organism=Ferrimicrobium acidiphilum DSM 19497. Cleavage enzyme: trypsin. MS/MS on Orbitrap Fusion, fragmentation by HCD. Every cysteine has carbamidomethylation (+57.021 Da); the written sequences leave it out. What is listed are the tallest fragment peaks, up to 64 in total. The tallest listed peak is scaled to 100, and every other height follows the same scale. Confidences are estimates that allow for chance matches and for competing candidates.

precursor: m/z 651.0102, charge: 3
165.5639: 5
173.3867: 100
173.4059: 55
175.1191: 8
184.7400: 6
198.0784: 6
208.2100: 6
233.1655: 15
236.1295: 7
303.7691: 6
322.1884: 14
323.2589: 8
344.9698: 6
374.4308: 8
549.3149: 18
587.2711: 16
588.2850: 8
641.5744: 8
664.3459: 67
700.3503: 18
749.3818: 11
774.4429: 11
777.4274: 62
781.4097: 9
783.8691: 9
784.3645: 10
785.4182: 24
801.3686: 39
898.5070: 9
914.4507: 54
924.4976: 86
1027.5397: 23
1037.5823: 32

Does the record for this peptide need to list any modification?
Yes, record deamidation on Q5.

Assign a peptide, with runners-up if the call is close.
DVKDQ[Deamidated]DVLLFIDNIFR 90%

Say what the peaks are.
[(175.1191, "y1"), (322.1884, "y2"), (549.3149, "y4"), (664.3459, "y5"), (777.4274, "y6"), (924.4976, "y7"), (1037.5823, "y8"), (587.2711, "b5"), (801.3686, "b7"), (914.4507, "b8"), (1027.5397, "b9")]

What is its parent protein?
ATP synthase subunit beta (atpD1, A0A0D8FYN2), residues 252 to 267.

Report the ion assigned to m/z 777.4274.
The peak at m/z 777.4274 is assigned to y6, which represents the last 6 residues (IDNIFR), charge 1+.

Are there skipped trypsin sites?
1 missed: after K3.

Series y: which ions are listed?
y1, y2, y4, y5, y6, y7 and y8.